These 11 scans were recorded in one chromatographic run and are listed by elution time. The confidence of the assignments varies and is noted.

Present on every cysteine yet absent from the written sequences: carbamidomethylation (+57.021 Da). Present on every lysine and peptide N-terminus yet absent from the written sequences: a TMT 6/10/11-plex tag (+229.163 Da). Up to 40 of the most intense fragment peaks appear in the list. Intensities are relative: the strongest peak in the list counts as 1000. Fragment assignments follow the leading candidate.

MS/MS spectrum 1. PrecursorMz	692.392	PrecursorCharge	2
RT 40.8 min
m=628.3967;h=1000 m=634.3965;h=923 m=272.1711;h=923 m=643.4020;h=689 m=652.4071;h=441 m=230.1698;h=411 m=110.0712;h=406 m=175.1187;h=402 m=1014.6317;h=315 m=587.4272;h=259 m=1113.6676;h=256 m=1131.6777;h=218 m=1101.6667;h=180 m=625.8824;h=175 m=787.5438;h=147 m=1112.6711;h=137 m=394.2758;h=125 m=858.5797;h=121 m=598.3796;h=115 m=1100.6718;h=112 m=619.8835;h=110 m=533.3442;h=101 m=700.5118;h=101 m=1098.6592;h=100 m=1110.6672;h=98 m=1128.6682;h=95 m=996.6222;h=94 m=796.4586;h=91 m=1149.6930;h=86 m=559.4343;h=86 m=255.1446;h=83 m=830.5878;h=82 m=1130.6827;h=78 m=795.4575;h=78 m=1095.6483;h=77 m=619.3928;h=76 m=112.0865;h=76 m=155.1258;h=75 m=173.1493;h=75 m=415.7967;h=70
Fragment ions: 175.1187: y1, 272.1711: y2, 587.4272: b1, 700.5118: b2, 787.5438: b3, 858.5797: b4, 255.1446: y2-NH3, 1014.6317: b6-H3PO4, 559.4343: a1, 830.5878: a4, 643.4020: precursor-H3PO4++, 112.0865: Imm-R-NH3, 230.1698: tag ion
Best match: KLSASS(ph)PR
Probability: 0.95
Cleavages seen: 6 of 7
Protein: Zinc finger MYND domain-containing protein 11 (ZMYND11, Q15326)
Taxon: Homo sapiens
Precursor neutral mass: 1382.769 Da

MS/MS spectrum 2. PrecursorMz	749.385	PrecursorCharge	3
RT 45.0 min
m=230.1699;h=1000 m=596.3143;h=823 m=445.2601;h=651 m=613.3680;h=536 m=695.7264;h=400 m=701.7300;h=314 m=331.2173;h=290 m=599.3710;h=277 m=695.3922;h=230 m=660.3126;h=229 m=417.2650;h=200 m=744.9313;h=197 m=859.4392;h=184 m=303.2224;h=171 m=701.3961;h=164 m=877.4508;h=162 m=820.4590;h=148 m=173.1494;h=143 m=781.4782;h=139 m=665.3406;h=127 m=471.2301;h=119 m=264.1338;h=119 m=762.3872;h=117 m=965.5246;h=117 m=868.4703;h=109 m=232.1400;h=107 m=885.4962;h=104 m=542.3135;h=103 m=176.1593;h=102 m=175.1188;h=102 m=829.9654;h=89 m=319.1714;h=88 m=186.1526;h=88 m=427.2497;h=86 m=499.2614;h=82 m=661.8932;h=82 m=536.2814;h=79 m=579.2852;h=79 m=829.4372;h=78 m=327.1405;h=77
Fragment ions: 175.1188: y1, 232.1400: y2, 319.1714: y3, 660.3126: y6, 331.2173: b1, 445.2601: b2, 542.3135: b3, 868.4703: b6, 613.3680: b7++, 661.8932: b8++, 499.2614: y5-CH4SO, 596.3143: y6-CH4SO, 427.2497: b2-H2O, 744.9313: b10-H3PO4++, 303.2224: a1, 417.2650: a2, 781.4782: PPTQK internal, 230.1699: tag ion
Best match: TNPPTQKPPS(ph)PPM(ox)SGR
Probability: 0.99
Cleavages seen: 10 of 15
Protein: Abl interactor 1 (ABI1, Q8IZP0)
Taxon: Homo sapiens
Precursor neutral mass: 2245.133 Da

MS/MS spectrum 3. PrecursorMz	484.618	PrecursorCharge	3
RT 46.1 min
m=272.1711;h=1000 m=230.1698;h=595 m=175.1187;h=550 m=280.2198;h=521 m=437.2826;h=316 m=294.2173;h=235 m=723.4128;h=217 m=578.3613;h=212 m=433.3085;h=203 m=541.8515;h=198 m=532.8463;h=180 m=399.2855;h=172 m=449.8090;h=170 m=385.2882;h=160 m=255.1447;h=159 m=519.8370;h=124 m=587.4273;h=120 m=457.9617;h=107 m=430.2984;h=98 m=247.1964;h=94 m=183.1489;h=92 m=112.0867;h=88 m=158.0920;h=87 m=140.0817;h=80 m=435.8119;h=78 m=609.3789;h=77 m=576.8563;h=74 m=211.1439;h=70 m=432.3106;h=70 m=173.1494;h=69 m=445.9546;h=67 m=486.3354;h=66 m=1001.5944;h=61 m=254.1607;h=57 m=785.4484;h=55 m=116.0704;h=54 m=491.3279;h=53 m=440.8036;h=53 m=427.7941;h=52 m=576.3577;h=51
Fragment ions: 175.1187: y1, 272.1711: y2, 587.4273: b1, 294.2173: b1++, 399.2855: b3++, 449.8090: b4++, 158.0920: y1-NH3, 254.1607: y2-H2O, 255.1447: y2-NH3, 440.8036: b4-H2O++, 491.3279: b5-H2O++, 541.8515: b6-H3PO4++, 183.1489: PL-CO internal, 211.1439: PL internal, 112.0867: Imm-R-NH3, 230.1698: tag ion
Best match: KPLTTT(ph)PR
Probability: 0.70
Next best: KPLTT(ph)TPR (prob. 0.15); KPLT(ph)TTPR (prob. 0.15)
Positional isomers that this scan does not fully resolve.
Protein: Ribosomal RNA processing protein 1 homolog B (RRP1B, Q14684)
Taxon: Homo sapiens
Precursor neutral mass: 1450.832 Da

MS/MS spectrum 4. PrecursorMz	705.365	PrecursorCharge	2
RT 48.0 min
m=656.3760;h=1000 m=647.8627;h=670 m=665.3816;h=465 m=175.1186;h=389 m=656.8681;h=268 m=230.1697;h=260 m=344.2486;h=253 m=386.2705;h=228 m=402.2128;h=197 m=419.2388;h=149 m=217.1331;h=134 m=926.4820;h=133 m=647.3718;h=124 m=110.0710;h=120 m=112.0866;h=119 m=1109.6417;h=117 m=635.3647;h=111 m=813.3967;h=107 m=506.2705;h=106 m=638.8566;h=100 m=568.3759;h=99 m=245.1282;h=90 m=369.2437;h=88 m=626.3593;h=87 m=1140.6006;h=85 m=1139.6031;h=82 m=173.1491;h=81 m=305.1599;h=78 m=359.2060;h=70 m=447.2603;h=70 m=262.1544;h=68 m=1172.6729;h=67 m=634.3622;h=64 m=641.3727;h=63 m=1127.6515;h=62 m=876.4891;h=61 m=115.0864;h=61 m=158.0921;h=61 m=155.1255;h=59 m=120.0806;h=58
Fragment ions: 175.1186: y1, 419.2388: y3, 506.2705: y4, 386.2705: b1, 158.0921: y1-NH3, 305.1599: y2-NH3, 402.2128: y3-NH3, 245.1282: y4-NH3++, 813.3967: y7-H3PO4, 926.4820: y8-H3PO4, 568.3759: b3-H3PO4, 447.2603: b6-H3PO4++, 656.3760: precursor-H3PO4++, 110.0710: Imm-H, 112.0866: Imm-R-NH3, 120.0806: Imm-F, 230.1697: tag ion
Best match: RLS(ph)THSPFR
Probability: 0.75
Next best: RLST(ph)HSPFR (prob. 0.15); RLSTHS(ph)PFR (prob. 0.05)
Positional isomers that this scan does not fully resolve.
Protein: Protein 4.1 (EPB41, P11171)
Taxon: Homo sapiens
Precursor neutral mass: 1408.715 Da

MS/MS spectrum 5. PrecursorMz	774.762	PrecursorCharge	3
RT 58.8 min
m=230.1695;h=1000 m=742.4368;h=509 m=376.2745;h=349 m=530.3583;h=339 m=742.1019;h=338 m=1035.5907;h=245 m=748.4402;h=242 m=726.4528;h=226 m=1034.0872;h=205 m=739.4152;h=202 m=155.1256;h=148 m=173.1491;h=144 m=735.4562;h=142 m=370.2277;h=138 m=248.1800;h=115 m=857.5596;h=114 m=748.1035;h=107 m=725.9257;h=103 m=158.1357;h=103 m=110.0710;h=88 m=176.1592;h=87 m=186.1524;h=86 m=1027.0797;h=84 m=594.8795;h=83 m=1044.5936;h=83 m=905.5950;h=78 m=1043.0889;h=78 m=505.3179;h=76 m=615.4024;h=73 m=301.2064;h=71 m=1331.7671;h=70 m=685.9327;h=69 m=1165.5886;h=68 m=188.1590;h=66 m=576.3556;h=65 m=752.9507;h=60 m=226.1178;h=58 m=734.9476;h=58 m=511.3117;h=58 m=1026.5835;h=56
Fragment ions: 376.2745: y1, 505.3179: y2, 576.3556: y3, 739.4152: y4, 530.3583: b3++, 594.8795: b4++, 1165.5886: y8-H3PO4, 685.9327: b6-H3PO4++, 742.1019: precursor-H3PO4+++, 230.1695: tag ion, 742.4368: precursor-H3PO4+++ 13C
Best match: KKDELS(ph)DYAEK
Probability: 0.99
Cleavages seen: 6 of 10
Protein: Transcriptional regulator ATRX (ATRX, P46100)
Taxon: Homo sapiens
Precursor neutral mass: 2321.264 Da

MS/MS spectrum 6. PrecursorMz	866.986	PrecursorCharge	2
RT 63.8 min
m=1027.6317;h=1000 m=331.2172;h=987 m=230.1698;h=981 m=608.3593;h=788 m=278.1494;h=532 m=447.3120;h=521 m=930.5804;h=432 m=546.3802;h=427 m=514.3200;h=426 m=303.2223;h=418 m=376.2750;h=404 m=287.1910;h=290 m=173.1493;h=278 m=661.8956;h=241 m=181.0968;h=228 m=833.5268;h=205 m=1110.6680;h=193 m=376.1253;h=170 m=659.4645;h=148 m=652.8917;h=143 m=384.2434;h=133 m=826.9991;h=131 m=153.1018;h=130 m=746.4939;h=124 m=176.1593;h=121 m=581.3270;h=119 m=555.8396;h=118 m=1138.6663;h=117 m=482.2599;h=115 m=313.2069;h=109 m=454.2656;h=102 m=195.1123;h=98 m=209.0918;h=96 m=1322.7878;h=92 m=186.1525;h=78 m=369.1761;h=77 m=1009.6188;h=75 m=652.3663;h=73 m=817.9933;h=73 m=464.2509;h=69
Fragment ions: 376.2750: y1, 447.3120: y2, 546.3802: y3, 659.4645: y4, 746.4939: y5, 833.5268: y6, 930.5804: y7, 1027.6317: y8, 514.3200: y8++, 331.2172: b1, 1009.6188: y8-H2O, 1110.6680: y9-H3PO4, 555.8396: y9-H3PO4++, 652.8917: y11-H3PO4++, 608.3593: b4-H3PO4, 303.2223: a1, 817.9933: precursor-H3PO4++, 195.1123: PP internal, 369.1761: PPSS internal, 376.1253: PPT(ph) internal, 482.2599: PPSSI internal, 581.3270: PPSSIV internal, 230.1698: tag ion
Best match: TPPT(ph)PPSSIVAK
Probability: 0.99
Cleavages seen: 9 of 11
Protein: PHD finger protein 12 (PHF12, Q96QT6)
Taxon: Homo sapiens
Precursor neutral mass: 1731.957 Da

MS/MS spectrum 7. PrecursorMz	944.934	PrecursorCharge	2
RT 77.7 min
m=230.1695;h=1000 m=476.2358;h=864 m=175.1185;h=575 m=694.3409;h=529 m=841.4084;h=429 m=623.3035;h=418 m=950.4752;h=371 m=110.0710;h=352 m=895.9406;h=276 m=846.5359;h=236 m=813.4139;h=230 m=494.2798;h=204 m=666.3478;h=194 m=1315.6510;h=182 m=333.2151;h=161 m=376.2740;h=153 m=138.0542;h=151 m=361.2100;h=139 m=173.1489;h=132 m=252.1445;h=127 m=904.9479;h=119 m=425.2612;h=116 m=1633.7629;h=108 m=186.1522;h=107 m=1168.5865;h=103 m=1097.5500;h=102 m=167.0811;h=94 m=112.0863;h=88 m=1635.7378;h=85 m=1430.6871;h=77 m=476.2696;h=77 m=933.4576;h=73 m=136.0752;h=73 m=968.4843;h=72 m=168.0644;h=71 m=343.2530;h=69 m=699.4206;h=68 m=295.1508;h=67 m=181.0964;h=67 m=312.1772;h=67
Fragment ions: 175.1185: y1, 312.1772: y2, 425.2612: y3, 361.2100: b1, 476.2358: b2, 623.3035: b3, 694.3409: b4, 841.4084: b5, 295.1508: y2-NH3, 494.2798: y4-H3PO4, 950.4752: y9-H3PO4, 1097.5500: y10-H3PO4, 1168.5865: y11-H3PO4, 1315.6510: y12-H3PO4, 1430.6871: y13-H3PO4, 333.2151: a1, 666.3478: a4, 813.4139: a5, 895.9406: precursor-H3PO4++, 110.0710: Imm-H, 112.0863: Imm-R-NH3, 230.1695: tag ion
Best match: MDFAFPGSTNS(ph)LHR
Probability: 0.75
Next best: MDFAFPGS(ph)TNSLHR (prob. 0.15); MDFAFPGST(ph)NSLHR (prob. 0.10)
Positional isomers that this scan does not fully resolve.
Protein: Integrin beta-4 (ITGB4, P16144)
Taxon: Homo sapiens
Precursor neutral mass: 1887.853 Da

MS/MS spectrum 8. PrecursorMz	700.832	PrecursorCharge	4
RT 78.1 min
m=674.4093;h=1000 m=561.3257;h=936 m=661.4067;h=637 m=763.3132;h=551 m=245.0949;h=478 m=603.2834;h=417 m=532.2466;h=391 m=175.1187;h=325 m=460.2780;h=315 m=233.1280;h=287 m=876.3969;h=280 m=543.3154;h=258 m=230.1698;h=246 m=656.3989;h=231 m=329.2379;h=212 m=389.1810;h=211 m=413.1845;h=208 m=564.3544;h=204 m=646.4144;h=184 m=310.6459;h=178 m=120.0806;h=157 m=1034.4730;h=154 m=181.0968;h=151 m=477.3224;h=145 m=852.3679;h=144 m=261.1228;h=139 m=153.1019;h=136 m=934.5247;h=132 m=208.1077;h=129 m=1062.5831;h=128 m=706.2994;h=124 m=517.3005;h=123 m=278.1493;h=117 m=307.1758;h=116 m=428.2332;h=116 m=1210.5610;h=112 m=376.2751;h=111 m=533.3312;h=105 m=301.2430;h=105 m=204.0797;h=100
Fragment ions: 175.1187: y1, 532.2466: y5, 603.2834: y6, 763.3132: y7, 876.3969: y8, 329.2379: b1, 460.2780: b2, 561.3257: b3, 674.4093: b4, 934.5247: b6, 1062.5831: b7, 543.3154: b3-H2O, 656.3989: b4-H2O, 301.2430: a1, 533.3312: a3, 646.4144: a4, 233.1280: PY-CO internal, 245.0949: PM(ox) internal, 261.1228: PY internal, 389.1810: PYQ internal, 413.1845: PM(ox)PA internal, 230.1698: tag ion
Best match: VMTIPYQPM(ox)PASS(ph)PVICAGGQDR
Probability: 0.80
Next best: VMTIPYQPM(ox)PAS(ph)SPVICAGGQDR (prob. 0.20)
Positional isomers that this scan does not fully resolve.
Protein: Poly(rC)-binding protein 1 (PCBP1, Q15365)
Taxon: Homo sapiens
Precursor neutral mass: 2799.299 Da

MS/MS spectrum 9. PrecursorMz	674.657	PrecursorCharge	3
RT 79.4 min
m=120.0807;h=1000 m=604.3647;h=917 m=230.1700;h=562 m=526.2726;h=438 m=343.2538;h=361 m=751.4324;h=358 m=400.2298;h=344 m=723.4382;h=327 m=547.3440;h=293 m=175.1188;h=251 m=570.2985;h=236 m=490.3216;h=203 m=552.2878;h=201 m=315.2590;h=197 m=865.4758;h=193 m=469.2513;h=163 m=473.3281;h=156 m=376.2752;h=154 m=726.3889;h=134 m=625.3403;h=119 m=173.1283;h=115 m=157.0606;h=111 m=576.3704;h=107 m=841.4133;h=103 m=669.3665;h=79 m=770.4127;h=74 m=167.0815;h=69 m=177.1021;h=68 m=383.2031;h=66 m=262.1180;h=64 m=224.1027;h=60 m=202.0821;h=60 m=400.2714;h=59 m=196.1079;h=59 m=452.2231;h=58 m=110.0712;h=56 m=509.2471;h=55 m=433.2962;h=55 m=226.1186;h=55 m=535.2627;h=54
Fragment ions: 175.1188: y1, 400.2298: y3, 343.2538: b1, 490.3216: b2, 547.3440: b3, 604.3647: b4, 751.4324: b5, 865.4758: b6, 383.2031: y3-NH3, 469.2513: y4-H3PO4, 570.2985: y5-H3PO4, 669.3665: y6-H3PO4, 770.4127: y7-H3PO4, 315.2590: a1, 576.3704: a4, 723.4382: a5, 202.0821: NS internal, 226.1186: PQ internal, 262.1180: FN internal, 120.0807: Imm-F, 230.1700: tag ion
Best match: LFGGFNSSDTVTS(ph)PQR
Probability: 0.98
Cleavages seen: 8 of 15
Protein: Proto-oncogene tyrosine-protein kinase Src (SRC, P12931)
Taxon: Homo sapiens
Precursor neutral mass: 2020.949 Da

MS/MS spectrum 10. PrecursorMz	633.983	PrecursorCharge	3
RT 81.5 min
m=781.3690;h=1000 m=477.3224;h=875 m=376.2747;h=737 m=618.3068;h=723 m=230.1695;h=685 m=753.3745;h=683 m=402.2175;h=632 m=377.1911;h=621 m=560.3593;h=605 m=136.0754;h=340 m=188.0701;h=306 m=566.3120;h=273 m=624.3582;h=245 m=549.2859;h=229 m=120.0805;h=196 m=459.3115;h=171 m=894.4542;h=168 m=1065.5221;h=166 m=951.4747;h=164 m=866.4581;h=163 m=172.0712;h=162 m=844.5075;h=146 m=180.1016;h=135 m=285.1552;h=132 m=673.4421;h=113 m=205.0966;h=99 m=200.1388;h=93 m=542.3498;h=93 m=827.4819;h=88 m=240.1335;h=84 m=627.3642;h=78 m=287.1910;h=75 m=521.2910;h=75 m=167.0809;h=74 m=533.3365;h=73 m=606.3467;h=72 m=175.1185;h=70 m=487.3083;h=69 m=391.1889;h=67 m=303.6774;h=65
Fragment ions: 376.2747: y1, 477.3224: y2, 624.3582: y3, 287.1910: b1, 402.2175: b2, 549.2859: b3, 459.3115: y2-H2O, 560.3593: y3-CH4SO, 606.3467: y3-H2O, 303.6774: y3-H2O++, 673.4421: y4-CH4SO, 844.5075: y6-CH4SO, 618.3068: b4-H3PO4, 781.3690: b5-H3PO4, 894.4542: b6-H3PO4, 951.4747: b7-H3PO4, 1065.5221: b8-H3PO4, 521.2910: a3, 172.0712: GN internal, 285.1552: IGN internal, 120.0805: Imm-F, 136.0754: Imm-Y, 230.1695: tag ion
Best match: GDFS(ph)YIGNLM(ox)TK
Probability: 0.99
Cleavages seen: 6 of 11
Protein: Condensin complex subunit 3 (NCAPG, Q9BPX3)
Taxon: Homo sapiens
Precursor neutral mass: 1898.927 Da

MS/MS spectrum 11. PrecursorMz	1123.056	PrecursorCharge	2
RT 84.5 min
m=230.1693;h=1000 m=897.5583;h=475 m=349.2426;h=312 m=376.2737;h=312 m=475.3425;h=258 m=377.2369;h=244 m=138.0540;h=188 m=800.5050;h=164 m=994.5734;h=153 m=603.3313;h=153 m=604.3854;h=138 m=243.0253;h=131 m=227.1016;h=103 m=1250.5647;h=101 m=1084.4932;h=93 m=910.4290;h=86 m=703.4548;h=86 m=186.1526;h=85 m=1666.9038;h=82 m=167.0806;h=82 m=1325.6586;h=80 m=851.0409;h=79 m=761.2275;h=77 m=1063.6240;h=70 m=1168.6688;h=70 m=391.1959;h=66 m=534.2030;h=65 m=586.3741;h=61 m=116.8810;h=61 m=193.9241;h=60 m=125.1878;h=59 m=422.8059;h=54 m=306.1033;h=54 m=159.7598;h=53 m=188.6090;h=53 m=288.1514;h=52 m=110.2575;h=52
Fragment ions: 376.2737: y1, 475.3425: y2, 604.3854: y3, 703.4548: y4, 800.5050: y5, 897.5583: y6, 377.2369: b1, 603.3313: b3, 910.4290: b5, 1084.4932: b7, 586.3741: y3-H2O, 1063.6240: y8-H3PO4, 1250.5647: b9-H3PO4, 349.2426: a1, 227.1016: PE internal, 534.2030: PEFC internal, 230.1693: tag ion
Best match: FPEFCSSPS(ph)PPVEVK
Probability: 0.95
Cleavages seen: 10 of 14
Protein: Integrator complex subunit 3 (INTS3, Q68E01)
Taxon: Homo sapiens
Precursor neutral mass: 2244.097 Da

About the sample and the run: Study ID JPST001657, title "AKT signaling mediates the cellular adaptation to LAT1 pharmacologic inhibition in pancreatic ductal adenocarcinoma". The sample material stems from Homo sapiens. Digestion protease: trypsin. The mass spectrometer used for acquisition was Q Exactive.